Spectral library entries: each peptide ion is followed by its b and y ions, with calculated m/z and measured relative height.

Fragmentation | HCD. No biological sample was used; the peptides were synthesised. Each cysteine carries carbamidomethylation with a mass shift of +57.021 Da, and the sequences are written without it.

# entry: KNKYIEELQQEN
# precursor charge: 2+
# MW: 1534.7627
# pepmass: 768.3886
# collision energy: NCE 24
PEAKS
m/z: 133.061 | I: 13 (y1)
m/z: 243.145 | I: 3 (b2)
m/z: 262.103 | I: 13 (y2)
m/z: 371.240 | I: 13 (b3)
m/z: 390.162 | I: 30 (y3)
m/z: 518.221 | I: 17 (y4)
m/z: 534.303 | I: 10 (b4)
m/z: 573.811 | I: 7 (b9++)
m/z: 631.305 | I: 10 (y5)
m/z: 637.841 | I: 33 (b10++)
m/z: 647.388 | I: 33 (b5)
m/z: 702.362 | I: 100 (b11++)
m/z: 776.430 | I: 17 (b6)
m/z: 889.390 | I: 10 (y7)
m/z: 905.473 | I: 20 (b7)
m/z: 1002.474 | I: 7 (y8)
m/z: 1018.557 | I: 20 (b8)
m/z: 1146.615 | I: 30 (b9)
m/z: 1274.674 | I: 13 (b10)
m/z: 1293.632 | I: 3 (y10)
m/z: 1407.675 | I: 7 (y11)
//

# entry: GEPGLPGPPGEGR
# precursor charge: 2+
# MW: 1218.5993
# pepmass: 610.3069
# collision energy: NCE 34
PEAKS
m/z: 187.071 | I: 3 (b2)
m/z: 232.140 | I: 3 (y2)
m/z: 284.124 | I: 2 (b3)
m/z: 306.659 | I: 9 (y6++)
m/z: 341.146 | I: 5 (b4)
m/z: 383.696 | I: 21 (y8++)
m/z: 440.238 | I: 3 (y9++)
m/z: 454.230 | I: 12 (b5)
m/z: 515.257 | I: 3 (y5)
m/z: 517.275 | I: 8 (y11++)
m/z: 612.310 | I: 6 (y6)
m/z: 669.331 | I: 8 (y7)
m/z: 766.384 | I: 100 (y8)
m/z: 879.468 | I: 1 (y9)
m/z: 936.490 | I: 3 (y10)
m/z: 1033.542 | I: 3 (y11)
//

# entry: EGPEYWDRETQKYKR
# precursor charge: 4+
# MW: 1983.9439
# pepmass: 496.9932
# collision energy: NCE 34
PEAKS
m/z: 175.119 | I: 57 (y1)
m/z: 187.071 | I: 5 (b2)
m/z: 233.642 | I: 6 (y3++)
m/z: 284.124 | I: 6 (b3)
m/z: 297.690 | I: 7 (y4++)
m/z: 303.214 | I: 13 (y2)
m/z: 370.212 | I: 14 (y8+++)
m/z: 408.555 | I: 13 (y9+++)
m/z: 412.243 | I: 15 (y6++)
m/z: 466.277 | I: 51 (y3)
m/z: 470.581 | I: 65 (y10+++)
m/z: 524.935 | I: 100 (y11+++)
m/z: 554.815 | I: 20 (y8++)
m/z: 567.950 | I: 24 (y12+++)
m/z: 594.372 | I: 23 (y4)
m/z: 600.301 | I: 25 (y13+++)
m/z: 612.328 | I: 36 (y9++)
m/z: 619.308 | I: 31 (y14+++)
m/z: 705.368 | I: 52 (y10++)
m/z: 722.431 | I: 6 (y5)
m/z: 786.900 | I: 23 (y11++)
m/z: 851.421 | I: 21 (y12++)
//

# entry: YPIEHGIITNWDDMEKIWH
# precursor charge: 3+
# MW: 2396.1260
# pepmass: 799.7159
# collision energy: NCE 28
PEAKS
m/z: 156.077 | I: 100 (y1)
m/z: 261.123 | I: 10 (b2)
m/z: 342.156 | I: 20 (y2)
m/z: 422.213 | I: 9 (y6++)
m/z: 455.240 | I: 6 (y3)
m/z: 479.726 | I: 7 (y7++)
m/z: 503.250 | I: 7 (b4)
m/z: 537.240 | I: 7 (y8++)
m/z: 569.798 | I: 6 (b10++)
m/z: 583.335 | I: 7 (y4)
m/z: 640.309 | I: 12 (b5)
m/z: 712.378 | I: 11 (y5)
m/z: 720.351 | I: 6 (b12++)
m/z: 737.825 | I: 13 (y11++)
m/z: 794.367 | I: 23 (y12++)
m/z: 810.414 | I: 12 (b7)
m/z: 843.385 | I: 8 (b14++)
m/z: 879.419 | I: 9 (y14++)
m/z: 923.499 | I: 15 (b8)
m/z: 947.949 | I: 6 (y15++)
m/z: 958.445 | I: 13 (y7)
m/z: 1012.470 | I: 9 (y16++)
m/z: 1028.496 | I: 35 (b17++)
m/z: 1069.012 | I: 8 (y17++)
m/z: 1073.472 | I: 19 (y8)
m/z: 1121.536 | I: 18 (b18++)
m/z: 1138.589 | I: 14 (b10)
//

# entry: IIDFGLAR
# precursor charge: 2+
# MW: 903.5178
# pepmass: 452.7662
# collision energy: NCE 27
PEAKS
m/z: 175.119 | I: 3 (y1)
m/z: 227.175 | I: 14 (b2)
m/z: 246.156 | I: 1 (y2)
m/z: 342.202 | I: 6 (b3)
m/z: 359.240 | I: 1 (y3)
m/z: 416.262 | I: 10 (y4)
m/z: 563.330 | I: 23 (y5)
m/z: 678.357 | I: 100 (y6)
m/z: 791.441 | I: 17 (y7)
//

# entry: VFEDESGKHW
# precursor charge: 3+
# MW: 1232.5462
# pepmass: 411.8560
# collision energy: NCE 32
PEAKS
m/z: 205.097 | I: 26 (y1)
m/z: 247.144 | I: 7 (b2)
m/z: 307.656 | I: 11 (y5++)
m/z: 342.156 | I: 100 (y2)
m/z: 372.177 | I: 4 (y6++)
m/z: 429.691 | I: 10 (y7++)
m/z: 470.251 | I: 6 (y3)
m/z: 494.212 | I: 13 (y8++)
m/z: 527.273 | I: 19 (y4)
m/z: 567.746 | I: 15 (y9++)
m/z: 614.305 | I: 45 (y5)
m/z: 743.347 | I: 22 (y6)
m/z: 858.374 | I: 65 (y7)
m/z: 987.417 | I: 18 (y8)
//